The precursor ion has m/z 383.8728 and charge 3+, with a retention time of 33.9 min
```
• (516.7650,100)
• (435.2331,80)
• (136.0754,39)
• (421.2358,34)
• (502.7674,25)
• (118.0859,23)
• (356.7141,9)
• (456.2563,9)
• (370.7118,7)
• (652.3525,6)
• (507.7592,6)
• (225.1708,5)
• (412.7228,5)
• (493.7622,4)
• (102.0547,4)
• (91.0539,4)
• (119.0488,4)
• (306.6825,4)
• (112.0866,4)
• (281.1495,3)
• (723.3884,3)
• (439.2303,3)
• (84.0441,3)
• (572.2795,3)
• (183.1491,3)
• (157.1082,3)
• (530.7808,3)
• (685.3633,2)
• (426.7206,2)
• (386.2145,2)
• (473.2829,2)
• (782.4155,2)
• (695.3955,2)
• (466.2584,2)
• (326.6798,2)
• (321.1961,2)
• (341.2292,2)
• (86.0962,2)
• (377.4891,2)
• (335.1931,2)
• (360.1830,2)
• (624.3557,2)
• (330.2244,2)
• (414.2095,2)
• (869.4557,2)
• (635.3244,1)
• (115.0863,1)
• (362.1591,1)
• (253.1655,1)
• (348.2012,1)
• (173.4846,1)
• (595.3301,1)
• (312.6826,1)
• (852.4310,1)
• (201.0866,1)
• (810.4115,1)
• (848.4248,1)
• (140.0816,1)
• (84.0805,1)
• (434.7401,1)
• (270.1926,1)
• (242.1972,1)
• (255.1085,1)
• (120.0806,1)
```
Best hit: RIADRGAEYV, probability 99%
Mods: none | Formula: C49H80N16O16 | Calculated mass: 1148.5938 Da | Precursor error: +2.4 ppm | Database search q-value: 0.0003 | Taxon: Homo sapiens | Observed mass: 1148.597 Da
Explained peaks: imm(E-H2O) at 84.0441 | imm(L/I) at 86.0962 | imm(E) at 102.0547 | imm(R-NH3) at 112.0866 | y1 at 118.0859 | imm(Y) at 136.0754 | internal AE at 201.0866 | a2 at 242.1972 | b2-NH3 at 253.1655 | b2 at 270.1926 | y2 at 281.1495 | b5++ at 306.6825 | b6-NH3++ at 326.6798 | b6++ at 335.1931 | b3 at 341.2292 | b7++ at 370.7118 | internal RGAE at 414.2095 | b8-NH3++ at 426.7206 | b8++ at 435.2331 | b4-NH3 at 439.2303 | b4 at 456.2563 | b9-H2O++ at 507.7592 | b9++ at 516.7650 | b5-NH3 at 595.3301 | b6-NH3 at 652.3525 | b7-NH3 at 723.3884 | b8-NH3 at 852.4310 | b8 at 869.4557

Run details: The sample is from Homo sapiens. The analysis was done without digesting the sample with a protease. Mass spectrometer: Orbitrap Fusion. Fragmentation method: HCD.